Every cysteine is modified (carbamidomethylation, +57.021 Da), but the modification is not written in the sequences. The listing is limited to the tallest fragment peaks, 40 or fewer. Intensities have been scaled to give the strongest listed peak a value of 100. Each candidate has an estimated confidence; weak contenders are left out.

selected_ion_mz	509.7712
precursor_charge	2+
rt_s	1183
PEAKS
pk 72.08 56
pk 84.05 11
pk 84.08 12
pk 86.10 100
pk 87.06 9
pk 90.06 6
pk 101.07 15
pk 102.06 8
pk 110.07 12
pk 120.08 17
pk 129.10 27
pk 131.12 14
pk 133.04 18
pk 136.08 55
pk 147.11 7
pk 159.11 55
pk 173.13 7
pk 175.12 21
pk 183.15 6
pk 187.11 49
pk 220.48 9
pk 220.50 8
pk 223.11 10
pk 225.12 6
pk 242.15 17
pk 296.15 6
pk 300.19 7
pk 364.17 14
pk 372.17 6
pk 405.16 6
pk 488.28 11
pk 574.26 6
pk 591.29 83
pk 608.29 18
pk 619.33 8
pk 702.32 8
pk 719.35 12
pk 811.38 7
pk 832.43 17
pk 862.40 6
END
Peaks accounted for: 175.12 -> y1, 591.29 -> y5, 296.15 -> y5²⁺, 719.35 -> y6, 832.43 -> y7, 187.11 -> b2, 300.19 -> b3, 574.26 -> y5-NH3, 702.32 -> y6-NH3, 159.11 -> a2, 242.15 -> internal-LQ, 72.08 -> imm(V), 84.05 -> imm(Q-NH3), 86.10 -> imm(L/I), 101.07 -> imm(Q)
Peptide call: SVLQPSMTR [confident, 98%]
PTMs: none; Molecular formula: C42H75N13O14S; Share of listed intensity explained: 60%; Bonds covered: 4 of 8; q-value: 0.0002; Species: Toxoplasma gondii; Measured neutral mass: 1017.528 Da

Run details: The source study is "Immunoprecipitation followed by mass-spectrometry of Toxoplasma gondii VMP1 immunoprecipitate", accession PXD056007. The sample analysed here came from Toxoplasma gondii RH. Sample conditions: strain: RH TIR1; material: tachyzoites grown in human foreskin fibroblasts; genotype: VMP1 auxin-inducible degron, HA-tagged; treatment: no auxin (IAA); time: 48 h post-infection; extract: anti-HA immunoprecipitate. The digestion used trypsin. How were the spectra acquired? On Q Exactive HF, using HCD.